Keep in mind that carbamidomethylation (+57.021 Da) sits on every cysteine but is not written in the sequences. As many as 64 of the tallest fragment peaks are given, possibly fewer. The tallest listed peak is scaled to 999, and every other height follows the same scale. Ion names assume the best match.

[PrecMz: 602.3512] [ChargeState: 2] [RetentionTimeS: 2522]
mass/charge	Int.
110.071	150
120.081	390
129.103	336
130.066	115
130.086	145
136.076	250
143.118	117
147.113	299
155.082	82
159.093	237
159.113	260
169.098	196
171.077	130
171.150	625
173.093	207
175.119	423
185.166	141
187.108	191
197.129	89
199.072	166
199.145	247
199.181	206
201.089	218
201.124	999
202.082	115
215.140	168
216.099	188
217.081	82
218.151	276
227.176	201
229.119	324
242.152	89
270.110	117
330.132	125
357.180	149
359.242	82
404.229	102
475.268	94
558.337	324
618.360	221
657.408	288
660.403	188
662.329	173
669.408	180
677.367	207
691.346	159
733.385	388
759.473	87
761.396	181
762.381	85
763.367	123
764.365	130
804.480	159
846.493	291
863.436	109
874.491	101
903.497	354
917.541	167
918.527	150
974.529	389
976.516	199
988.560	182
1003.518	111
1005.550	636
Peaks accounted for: y1 175.119, y3 359.242, y5 558.337, y6 657.408, y7 804.480, y8 918.527, y9 1005.550, b2 199.145, a2 171.150, imm F 120.081
Suggested sequence: VVSNFVAQALR [0.99]
PTMs: none; Molecular formula: C54H90N16O15; Error: +8.9 ppm; Measured neutral mass: 1202.688 Da; Order not shown by the fragments: A7-Q8, A9-L10
Likely also present: DIAGLDSSVVAR [z=2] - b2 229.119, b4 357.180, y6 618.360, y7 733.385, y9 903.497, y10 974.529

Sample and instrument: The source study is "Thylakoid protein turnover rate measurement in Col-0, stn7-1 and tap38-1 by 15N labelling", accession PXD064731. Sample species: Arabidopsis thaliana. The sample: strain: Col-0; genotype: wild type; treatment: 15N metabolic labelling. The peptides result from digestion with trypsin. Instrument and fragmentation method: Orbitrap Exploris 240, HCD.